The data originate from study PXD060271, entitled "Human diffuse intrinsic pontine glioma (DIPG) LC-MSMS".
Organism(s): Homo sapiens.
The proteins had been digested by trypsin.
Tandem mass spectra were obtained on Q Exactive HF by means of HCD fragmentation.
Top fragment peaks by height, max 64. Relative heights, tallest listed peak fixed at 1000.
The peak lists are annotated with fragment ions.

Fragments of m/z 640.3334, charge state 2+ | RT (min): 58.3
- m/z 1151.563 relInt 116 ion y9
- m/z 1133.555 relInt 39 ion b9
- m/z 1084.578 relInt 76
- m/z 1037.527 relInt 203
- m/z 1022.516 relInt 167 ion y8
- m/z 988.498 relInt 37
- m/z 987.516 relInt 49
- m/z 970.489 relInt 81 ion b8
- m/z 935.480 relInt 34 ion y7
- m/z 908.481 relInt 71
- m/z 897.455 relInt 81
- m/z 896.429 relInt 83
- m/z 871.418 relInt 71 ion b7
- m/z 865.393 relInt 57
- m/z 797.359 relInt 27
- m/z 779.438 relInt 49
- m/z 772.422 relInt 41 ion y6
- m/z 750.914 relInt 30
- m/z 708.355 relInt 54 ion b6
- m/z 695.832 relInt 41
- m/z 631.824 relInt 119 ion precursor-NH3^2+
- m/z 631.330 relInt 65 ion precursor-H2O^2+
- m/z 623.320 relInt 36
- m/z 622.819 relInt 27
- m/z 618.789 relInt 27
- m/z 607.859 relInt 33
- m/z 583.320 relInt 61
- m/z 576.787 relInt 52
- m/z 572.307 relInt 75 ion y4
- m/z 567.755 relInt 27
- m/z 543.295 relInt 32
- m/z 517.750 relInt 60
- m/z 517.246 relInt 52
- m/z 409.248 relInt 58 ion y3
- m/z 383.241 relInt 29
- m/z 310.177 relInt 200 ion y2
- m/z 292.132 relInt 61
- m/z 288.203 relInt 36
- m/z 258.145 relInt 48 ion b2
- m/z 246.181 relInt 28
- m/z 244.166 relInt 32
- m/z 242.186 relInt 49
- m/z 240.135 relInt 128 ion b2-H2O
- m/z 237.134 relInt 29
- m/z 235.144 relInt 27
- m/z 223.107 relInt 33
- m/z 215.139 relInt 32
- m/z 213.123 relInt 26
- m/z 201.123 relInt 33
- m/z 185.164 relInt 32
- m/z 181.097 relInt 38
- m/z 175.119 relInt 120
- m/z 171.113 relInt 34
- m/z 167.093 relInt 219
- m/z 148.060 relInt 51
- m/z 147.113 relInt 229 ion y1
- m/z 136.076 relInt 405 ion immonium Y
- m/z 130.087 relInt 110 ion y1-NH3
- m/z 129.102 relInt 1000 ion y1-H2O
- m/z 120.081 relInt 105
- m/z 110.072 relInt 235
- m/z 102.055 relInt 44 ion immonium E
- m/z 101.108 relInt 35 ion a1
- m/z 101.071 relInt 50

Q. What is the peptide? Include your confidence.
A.
- KESYSIYVYK, probability 0.99

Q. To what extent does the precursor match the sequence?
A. The m/z calculates to 640.3321, so the error is +2.1 ppm.

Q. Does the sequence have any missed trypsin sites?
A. 1 found, after K1.

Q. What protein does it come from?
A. Histone H2B type 3-B (H2BC26, Q8N257), residues 35 to 44 (other genes whose proteins hold it: 6).

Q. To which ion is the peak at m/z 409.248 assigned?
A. m/z 409.248 is labelled y3, which refers to the last 3 residues (VYK), charge 1+.